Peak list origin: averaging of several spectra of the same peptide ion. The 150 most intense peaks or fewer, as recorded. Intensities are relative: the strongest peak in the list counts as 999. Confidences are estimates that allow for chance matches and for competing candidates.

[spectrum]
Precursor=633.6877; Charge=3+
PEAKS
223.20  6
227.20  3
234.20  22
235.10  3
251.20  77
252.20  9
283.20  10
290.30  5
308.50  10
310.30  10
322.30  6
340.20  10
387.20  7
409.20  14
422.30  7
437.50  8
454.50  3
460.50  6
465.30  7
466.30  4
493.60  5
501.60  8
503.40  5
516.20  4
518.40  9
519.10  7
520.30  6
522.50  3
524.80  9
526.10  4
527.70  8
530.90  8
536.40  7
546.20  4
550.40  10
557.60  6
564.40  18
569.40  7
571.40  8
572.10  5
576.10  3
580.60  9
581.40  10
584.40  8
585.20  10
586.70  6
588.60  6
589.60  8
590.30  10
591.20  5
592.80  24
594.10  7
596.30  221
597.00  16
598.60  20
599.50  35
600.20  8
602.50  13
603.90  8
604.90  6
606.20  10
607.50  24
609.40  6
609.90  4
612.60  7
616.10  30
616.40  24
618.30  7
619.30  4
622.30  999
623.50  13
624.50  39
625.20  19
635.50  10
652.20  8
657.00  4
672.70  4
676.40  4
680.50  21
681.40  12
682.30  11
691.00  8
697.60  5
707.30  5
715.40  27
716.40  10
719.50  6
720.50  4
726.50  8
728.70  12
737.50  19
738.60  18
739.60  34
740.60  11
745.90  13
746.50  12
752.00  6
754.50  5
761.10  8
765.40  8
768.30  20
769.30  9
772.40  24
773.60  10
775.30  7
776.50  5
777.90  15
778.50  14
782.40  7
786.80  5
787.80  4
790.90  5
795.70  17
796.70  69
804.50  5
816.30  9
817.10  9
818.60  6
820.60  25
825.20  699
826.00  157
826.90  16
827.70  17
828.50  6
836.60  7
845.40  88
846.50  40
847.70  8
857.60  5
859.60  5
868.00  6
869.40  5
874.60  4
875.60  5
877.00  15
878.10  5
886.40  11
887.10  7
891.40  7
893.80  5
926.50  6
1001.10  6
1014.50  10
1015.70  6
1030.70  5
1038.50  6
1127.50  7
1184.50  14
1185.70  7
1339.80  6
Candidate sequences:
#1 LHGGGPPVGPGKPIPEVYK, 0.99
Elemental formula: C89H139N23O23; Monoisotopic mass: 1898.0414 Da; Source protein: C-1-tetrahydrofolate synthase, cytoplasmic (SPBC839.16, Q8WZJ7); Residues: 708-726; Organism: Schizosaccharomyces pombe; Order not shown by the fragments: P10-K12, P13-K19
Ion assignments: {"251.20": "b(2)", "592.80": "y(11)^2", "596.30": "y(18)^3", "616.10": "b(7)", "715.40": "b(8)", "716.40": "b(8) M+1", "739.60": "y(14)^2", "768.30": "y(15)^2", "772.40": "b(9)", "773.60": "b(9) M+1", "796.70": "y(16)^2", "825.20": "y(17)^2", "845.40": "y(7)", "846.50": "y(7) M+1"}

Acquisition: Organism of origin: Schizosaccharomyces pombe. Ion dissociation was performed by CID. Fragment m/z values are accurate only to about 0.5.